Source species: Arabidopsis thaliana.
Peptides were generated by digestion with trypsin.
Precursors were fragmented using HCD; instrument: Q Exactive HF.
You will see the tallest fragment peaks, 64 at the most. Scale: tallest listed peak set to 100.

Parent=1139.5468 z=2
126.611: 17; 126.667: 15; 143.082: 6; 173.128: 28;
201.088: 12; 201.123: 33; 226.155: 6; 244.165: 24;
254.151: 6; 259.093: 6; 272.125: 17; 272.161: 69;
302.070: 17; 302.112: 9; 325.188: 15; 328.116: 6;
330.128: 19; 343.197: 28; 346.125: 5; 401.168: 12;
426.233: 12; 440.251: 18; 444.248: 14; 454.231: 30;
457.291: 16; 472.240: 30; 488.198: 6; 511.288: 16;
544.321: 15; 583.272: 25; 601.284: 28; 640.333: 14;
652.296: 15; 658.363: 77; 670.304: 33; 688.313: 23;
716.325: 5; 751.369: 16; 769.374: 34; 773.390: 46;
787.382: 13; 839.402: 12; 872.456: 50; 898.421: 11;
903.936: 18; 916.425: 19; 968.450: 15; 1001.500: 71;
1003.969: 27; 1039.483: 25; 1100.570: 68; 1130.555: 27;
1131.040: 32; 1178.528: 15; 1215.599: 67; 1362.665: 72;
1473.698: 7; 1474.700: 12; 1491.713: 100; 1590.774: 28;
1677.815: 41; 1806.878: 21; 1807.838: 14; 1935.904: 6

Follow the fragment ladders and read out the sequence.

With m/z 1139.5468 and charge 2+, the precursor has a neutral mass of 2277.079 Da.

y series, reading in from the C-terminus, initial value water plus a proton (19.018):
y2 244.165: +225.147 = perhaps K + P (order unknown)
y4 457.291: +213.126 = perhaps G + R, or N + V (order unknown)
y5 544.321: +87.030 = S
y6 658.363: +114.042 = N
y7 773.390: +115.027 = D
y8 872.456: +99.066 = V
y9 1001.500: +129.044 = E
y10 1100.570: +99.070 = V
y11 1215.599: +115.029 = D
y12 1362.665: +147.066 = F
y13 1491.713: +129.048 = E
y14 1590.774: +99.061 = V
y15 1677.815: +87.041 = S
y17 1935.904: +258.089 = perhaps E + E
Delta (MH+ - last y): 342.18 = perhaps R + W (order unknown)

b ions in order from the N-terminus, measured from a proton (1.007):
b2 201.123: +200.116 = perhaps L/I + S, or T + V (order unknown)
b3 272.161: +71.038 = A
b4 343.197: +71.036 = A
b5 472.240: +129.043 = E
b6 601.284: +129.044 = E
b7 688.313: +87.029 = S
b8 787.382: +99.069 = V
b9 916.425: +129.043 = E
b11 1178.528: +262.103 = perhaps D + F (order unknown)

Reading, N- to C-terminus: (200.116 Da)AAEESVEFDVEVDNS(213.126 Da)(225.147 Da) (unresolved stretches are given as masses).

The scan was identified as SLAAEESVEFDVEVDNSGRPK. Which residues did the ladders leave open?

200.116: SL, 200.116 by calculation
213.126: GR, 213.123 by calculation
225.147: PK, 225.148 by calculation
Calculated mass 2277.076 Da; observed 2277.079 Da.

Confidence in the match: 99%
Annotation: 143.082 [internal-AA] | 173.128 [a2] | 201.088 [internal-AE] | 201.123 [b2] | 226.155 [y2-H2O] | 244.165 [y2] | 254.151 [b3-H2O] | 259.093 [internal-EE] | 272.125 [internal-AAE] | 272.161 [b3] | 325.188 [b4-H2O] | 328.116 [internal-EES-H2O] | 330.128 [internal-AEE] | 343.197 [b4] | 346.125 [internal-EES] | 401.168 [internal-AAEE] | 444.248 [a5] | 454.231 [b5-H2O] | 457.291 [y4] | 472.240 [b5] | 544.321 [y5] | 583.272 [b6-H2O] | 601.284 [b6] | 658.363 [y6] | 670.304 [b7-H2O] | 688.313 [b7] | 769.374 [b8-H2O] | 773.390 [y7] | 787.382 [b8] | 839.402 [y15^2] | 872.456 [y8] | 898.421 [b9-H2O] | 903.936 [y16^2] | 916.425 [b9] | 968.450 [y17^2] | 1001.500 [y9] | 1003.969 [y18^2] | 1039.483 [y19^2] | 1100.570 [y10] | 1131.040 [precursor-NH3^2] | 1178.528 [b11] | 1215.599 [y11] | 1362.665 [y12] | 1473.698 [y13-H2O] | 1491.713 [y13] | 1590.774 [y14] | 1677.815 [y15] | 1935.904 [y17]